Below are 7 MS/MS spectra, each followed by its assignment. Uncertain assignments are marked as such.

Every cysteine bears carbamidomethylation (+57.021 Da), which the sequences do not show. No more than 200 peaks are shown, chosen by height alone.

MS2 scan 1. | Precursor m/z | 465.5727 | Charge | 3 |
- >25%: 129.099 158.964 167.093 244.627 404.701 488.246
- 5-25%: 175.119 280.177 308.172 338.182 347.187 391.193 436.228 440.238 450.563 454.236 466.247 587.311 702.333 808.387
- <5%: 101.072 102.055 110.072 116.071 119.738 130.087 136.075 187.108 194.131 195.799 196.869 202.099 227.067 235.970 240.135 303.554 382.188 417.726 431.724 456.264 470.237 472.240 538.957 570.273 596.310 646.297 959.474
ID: unidentified
Neutral mass: 1393.696 Da

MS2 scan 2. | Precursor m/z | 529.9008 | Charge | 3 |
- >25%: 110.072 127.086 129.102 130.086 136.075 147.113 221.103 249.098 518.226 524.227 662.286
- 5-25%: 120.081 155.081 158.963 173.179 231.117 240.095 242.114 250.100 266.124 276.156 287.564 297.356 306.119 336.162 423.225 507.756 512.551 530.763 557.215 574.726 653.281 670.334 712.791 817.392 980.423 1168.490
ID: no confident match
Neutral mass: 1586.681 Da

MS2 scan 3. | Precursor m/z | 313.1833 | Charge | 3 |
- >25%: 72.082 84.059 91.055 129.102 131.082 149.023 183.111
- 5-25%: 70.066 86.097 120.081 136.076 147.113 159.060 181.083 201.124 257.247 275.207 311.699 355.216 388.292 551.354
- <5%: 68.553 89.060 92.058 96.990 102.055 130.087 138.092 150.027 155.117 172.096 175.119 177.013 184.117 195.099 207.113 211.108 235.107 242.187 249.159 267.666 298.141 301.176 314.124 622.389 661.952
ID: EVSAYIKK [99%]
Neutral mass: 936.528 Da
Identified fragments: imm V (72.08) | imm L/I (86.10) | a1 (102.06) | y1-H2O (129.10) | y1-NH3 (130.09) | imm Y (136.08) | y1 (147.11) | a2 (201.12) | b2-H2O (211.11) | y4-NH3^2 (267.67) | y2 (275.21) | b3-H2O (298.14) | y6^2 (355.22) | y3 (388.29) | y4 (551.35) | y5 (622.39)

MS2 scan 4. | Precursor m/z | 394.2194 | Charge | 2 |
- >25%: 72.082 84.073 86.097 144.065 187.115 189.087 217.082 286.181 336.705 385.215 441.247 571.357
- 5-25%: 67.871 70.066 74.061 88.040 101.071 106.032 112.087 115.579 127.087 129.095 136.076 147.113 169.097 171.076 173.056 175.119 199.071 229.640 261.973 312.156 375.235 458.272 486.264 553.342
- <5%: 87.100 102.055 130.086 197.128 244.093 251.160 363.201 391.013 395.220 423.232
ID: unassigned
Neutral mass: 786.424 Da

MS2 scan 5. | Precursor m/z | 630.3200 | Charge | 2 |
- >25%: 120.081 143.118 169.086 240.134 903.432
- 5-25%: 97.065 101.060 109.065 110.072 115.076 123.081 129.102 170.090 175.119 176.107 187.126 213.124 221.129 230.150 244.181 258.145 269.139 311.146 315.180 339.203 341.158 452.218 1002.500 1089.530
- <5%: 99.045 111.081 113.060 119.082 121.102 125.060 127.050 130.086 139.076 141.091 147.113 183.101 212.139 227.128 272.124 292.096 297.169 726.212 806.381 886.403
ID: not identified
Neutral mass: 1258.625 Da

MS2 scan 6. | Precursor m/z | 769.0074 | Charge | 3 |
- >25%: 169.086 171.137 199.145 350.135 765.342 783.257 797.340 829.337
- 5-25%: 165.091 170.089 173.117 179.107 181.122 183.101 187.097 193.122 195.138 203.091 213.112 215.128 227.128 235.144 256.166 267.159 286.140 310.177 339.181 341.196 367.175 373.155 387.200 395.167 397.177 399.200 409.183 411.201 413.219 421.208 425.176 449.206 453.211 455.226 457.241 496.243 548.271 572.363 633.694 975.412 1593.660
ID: unassigned
Neutral mass: 2304.000 Da

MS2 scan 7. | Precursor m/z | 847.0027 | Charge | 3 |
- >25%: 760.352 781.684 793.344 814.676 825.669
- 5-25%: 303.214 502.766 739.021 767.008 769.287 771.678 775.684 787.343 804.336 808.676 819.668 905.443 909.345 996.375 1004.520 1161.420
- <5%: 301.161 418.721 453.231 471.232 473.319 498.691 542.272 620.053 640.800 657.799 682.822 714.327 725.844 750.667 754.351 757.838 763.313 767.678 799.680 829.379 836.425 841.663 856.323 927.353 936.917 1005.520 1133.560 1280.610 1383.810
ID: no confident match
Neutral mass: 2537.986 Da

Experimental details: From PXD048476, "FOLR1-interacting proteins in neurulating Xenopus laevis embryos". Sampled organism(s): Xenopus laevis. The study asks how folate receptor 1 (FOLR1) acts during neural tube formation beyond its role in folate transport. FOLR1 was immunoprecipitated from lysates of neurulating Xenopus laevis embryos, and the co-precipitated proteins were identified by LC-MS/MS. Control immunoprecipitations used anti-GFP antibody or normal rabbit IgG. Stage 16 embryo lysates; FOLR1 immunoprecipitation with cross-linked protein G beads; short SDS-PAGE run; in-gel trypsin digestion; nanoLC C18 separation on Q Exactive Plus; top 15 HCD data-dependent acquisition; X! Tandem search. The peptides result from digestion with trypsin.